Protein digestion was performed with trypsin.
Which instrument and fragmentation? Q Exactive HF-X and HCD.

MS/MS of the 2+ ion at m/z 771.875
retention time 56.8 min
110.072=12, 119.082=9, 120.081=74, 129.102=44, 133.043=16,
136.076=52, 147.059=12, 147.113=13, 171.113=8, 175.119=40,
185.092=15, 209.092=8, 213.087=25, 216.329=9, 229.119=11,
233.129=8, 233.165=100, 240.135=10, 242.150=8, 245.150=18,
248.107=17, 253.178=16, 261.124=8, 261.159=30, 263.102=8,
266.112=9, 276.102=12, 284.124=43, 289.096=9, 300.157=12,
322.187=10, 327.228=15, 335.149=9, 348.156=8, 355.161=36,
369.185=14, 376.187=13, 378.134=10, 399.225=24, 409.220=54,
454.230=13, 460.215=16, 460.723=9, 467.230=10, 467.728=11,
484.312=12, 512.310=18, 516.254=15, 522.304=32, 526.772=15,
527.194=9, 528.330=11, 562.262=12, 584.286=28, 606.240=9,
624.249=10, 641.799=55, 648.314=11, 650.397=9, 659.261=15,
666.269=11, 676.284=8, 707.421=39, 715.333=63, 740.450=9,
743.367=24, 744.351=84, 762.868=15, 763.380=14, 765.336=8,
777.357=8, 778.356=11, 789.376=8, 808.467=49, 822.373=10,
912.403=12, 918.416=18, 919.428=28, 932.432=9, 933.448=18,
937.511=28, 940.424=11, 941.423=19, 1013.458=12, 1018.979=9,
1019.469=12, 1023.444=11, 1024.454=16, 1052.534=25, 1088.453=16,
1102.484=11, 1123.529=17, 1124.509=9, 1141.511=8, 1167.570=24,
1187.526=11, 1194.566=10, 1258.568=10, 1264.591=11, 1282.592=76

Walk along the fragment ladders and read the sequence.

Given a precursor m/z of 771.875 and a charge of 2+, the neutral mass equals 1541.735 Da.

y ladder, read from the C-terminal end, beginning with water plus a proton (19.018):
y1 175.119: +156.101 = R
y2 322.187: +147.068 = F
y3 409.220: +87.033 = S
y4 522.304: +113.084 = L/I
y5 650.397: +128.093 = K
y6 707.421: +57.024 = G
y7 808.467: +101.046 = T
y8 937.511: +129.044 = E
y9 1052.534: +115.023 = D
y10 1167.570: +115.036 = D
y11 1282.592: +115.022 = D
Remainder from the last y ion to MH+: 260.15 = a gap, perhaps F + L/I

The b ladder begins at 1.007 (a proton) and is read from the N-terminus:
b2 261.159: +260.152 = a gap, perhaps F + L/I
b3 376.187: +115.028 = D
b5 606.240: +230.053 = perhaps D + D

These singly charged ions give only part of the sequence: {260.152}DDDETGKLSFR. Any L could be I.

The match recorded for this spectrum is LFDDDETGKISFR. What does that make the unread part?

260.152 = LF (calculated 260.152)
Whole peptide: calculated 1541.736 Da, measured 1541.735.

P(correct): 99%
What each peak is: y1 175.119 | y2 322.187 | y3 409.220 | y4 522.304 | y5 650.397 | y6 707.421 | y7 808.467 | y8 937.511 | y9 1052.534 | y9²⁺ 526.772 | y10 1167.570 | y10²⁺ 584.286 | y11 1282.592 | y11²⁺ 641.799 | y12²⁺ 715.333 | b2 261.159 | b3 376.187 | b5 606.240 | y11-H2O 1264.591 | a2 233.165 | precursor-H2O²⁺ 762.868 | internal FD 263.102 | imm(F) 120.081
Probable second peptide in the scan: DPAAVM[Oxidation]YELAEC[Carbamidomethyl]R (2+), giving b2 213.087 | b3 284.124 | y2 335.149 | b4 355.161 | b5 454.230 | y5 648.314 | y6 777.357 | y7 940.424